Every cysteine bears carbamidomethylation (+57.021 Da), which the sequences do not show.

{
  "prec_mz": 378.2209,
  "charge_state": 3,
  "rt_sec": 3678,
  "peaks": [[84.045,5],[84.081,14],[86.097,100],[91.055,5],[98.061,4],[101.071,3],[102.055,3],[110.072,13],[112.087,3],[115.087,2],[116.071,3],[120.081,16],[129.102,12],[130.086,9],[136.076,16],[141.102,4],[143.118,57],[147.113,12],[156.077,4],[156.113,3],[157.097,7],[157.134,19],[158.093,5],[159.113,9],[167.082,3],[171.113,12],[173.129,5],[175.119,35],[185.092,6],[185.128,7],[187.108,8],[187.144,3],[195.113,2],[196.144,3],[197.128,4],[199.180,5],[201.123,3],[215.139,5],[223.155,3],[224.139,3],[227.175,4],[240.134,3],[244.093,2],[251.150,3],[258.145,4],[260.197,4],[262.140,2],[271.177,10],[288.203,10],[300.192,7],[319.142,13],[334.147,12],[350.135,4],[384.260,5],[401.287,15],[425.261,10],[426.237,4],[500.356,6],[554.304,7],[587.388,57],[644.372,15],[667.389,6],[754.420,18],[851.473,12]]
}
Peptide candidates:
1. LAPPSLEHLR (secure)
Chemical formula: C51H85N15O14
Theoretical neutral mass: 1131.6400 Da
Precursor error: +0.7 ppm
Bond coverage: 8 of 9
Order not fixed by the main ion series: L1-A2
Fragment assignments: 84.045: imm(E-18), 86.097: imm(L/I), 102.055: imm(E), 110.072: imm(H), 112.087: imm(R-17), 157.134: a2, 158.093: y1-17, 175.119: y1, 185.128: b2, 271.177: y2-17, 288.203: y2, 425.261: y3, 426.237: y7(2+), 554.304: y4, 667.389: y5, 754.420: y6, 851.473: y7

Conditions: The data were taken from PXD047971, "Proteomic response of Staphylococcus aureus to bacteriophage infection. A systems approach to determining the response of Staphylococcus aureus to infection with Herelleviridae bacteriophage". The biological material was derived from Staphylococcus aureus. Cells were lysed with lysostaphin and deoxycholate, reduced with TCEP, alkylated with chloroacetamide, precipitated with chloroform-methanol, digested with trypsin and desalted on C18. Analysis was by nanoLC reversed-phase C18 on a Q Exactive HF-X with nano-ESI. The peptides come from proteins digested with trypsin.